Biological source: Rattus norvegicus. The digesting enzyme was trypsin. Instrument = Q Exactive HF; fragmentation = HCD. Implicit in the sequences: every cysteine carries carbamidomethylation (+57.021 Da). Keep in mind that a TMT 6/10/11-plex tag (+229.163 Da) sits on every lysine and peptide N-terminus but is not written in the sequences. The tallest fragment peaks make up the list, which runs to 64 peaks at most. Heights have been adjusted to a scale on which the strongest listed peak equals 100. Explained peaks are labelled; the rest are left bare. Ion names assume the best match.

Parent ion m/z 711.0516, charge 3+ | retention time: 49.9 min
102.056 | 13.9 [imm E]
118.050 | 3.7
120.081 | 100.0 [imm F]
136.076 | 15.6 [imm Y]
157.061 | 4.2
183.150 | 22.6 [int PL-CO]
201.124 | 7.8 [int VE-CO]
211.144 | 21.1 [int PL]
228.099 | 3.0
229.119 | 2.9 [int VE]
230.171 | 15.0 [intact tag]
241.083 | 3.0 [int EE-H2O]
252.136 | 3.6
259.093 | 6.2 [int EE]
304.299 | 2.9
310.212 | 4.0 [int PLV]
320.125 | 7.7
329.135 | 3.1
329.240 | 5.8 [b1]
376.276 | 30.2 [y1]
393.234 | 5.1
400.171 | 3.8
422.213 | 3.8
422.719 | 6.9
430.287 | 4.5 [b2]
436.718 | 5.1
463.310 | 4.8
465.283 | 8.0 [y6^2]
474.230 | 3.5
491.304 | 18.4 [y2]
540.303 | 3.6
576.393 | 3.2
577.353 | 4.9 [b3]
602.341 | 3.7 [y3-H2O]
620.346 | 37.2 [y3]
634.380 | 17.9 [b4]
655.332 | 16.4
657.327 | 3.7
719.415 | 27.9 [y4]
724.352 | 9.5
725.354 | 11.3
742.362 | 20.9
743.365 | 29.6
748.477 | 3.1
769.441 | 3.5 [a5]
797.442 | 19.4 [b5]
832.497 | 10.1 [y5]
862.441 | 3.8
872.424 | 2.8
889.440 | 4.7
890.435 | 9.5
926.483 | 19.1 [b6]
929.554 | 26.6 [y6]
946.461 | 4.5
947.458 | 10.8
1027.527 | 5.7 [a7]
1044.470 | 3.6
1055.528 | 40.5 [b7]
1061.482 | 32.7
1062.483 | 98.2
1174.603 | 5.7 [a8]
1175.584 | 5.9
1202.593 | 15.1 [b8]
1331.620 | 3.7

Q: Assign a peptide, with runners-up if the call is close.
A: {"VTFGYEEFPLVEDK": "99%"}

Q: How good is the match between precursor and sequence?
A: From the calculated m/z, 711.0503, an error of +1.8 ppm follows.